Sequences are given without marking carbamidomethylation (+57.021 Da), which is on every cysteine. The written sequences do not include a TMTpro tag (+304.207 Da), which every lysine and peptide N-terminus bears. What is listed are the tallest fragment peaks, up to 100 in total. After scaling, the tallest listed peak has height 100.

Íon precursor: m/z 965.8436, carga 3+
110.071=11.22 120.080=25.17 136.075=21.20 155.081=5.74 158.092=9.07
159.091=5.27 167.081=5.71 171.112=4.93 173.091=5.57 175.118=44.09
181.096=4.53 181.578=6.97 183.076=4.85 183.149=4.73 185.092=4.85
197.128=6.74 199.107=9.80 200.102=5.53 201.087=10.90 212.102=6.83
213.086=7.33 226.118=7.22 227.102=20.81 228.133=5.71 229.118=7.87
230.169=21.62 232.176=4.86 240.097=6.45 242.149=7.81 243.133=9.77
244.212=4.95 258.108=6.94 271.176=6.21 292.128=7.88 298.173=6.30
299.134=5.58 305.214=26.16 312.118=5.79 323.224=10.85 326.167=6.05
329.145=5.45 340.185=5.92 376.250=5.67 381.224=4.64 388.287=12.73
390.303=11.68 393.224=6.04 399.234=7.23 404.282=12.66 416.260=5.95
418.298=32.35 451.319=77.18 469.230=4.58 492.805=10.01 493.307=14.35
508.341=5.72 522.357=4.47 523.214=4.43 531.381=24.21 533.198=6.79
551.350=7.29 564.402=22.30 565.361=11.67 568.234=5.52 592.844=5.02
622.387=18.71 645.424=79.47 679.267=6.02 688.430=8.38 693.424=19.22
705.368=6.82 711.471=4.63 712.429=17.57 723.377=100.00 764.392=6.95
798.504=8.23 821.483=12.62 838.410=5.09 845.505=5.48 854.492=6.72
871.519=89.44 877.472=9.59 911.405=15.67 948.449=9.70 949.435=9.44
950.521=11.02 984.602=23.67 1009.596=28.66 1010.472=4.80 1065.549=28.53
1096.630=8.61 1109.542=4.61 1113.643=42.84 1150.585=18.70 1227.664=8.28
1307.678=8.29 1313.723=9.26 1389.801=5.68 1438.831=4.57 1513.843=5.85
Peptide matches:
  VFAAQEDLETMQAFAQVFNK (99%)
Formula: C119[13C]14H205N27[15N]4O38S
Calculated mass: 2894.5134 Da
Taxon: Mus musculus
Precursor neutral mass: 2894.509 Da
Interpreted peaks:
y1+	451.319
b7+	1065.549
whole tag	305.214
imm F	120.080
b4+	693.424
b3+	622.387
y3+	712.429
b1+	404.282
b5+	821.483
y2+	565.361
b6+	950.521
b9+	1307.678
b2+	551.350

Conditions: The sample was obtained from Mus musculus. Proteolysis: trypsin. Data were collected on Orbitrap Fusion Lumos.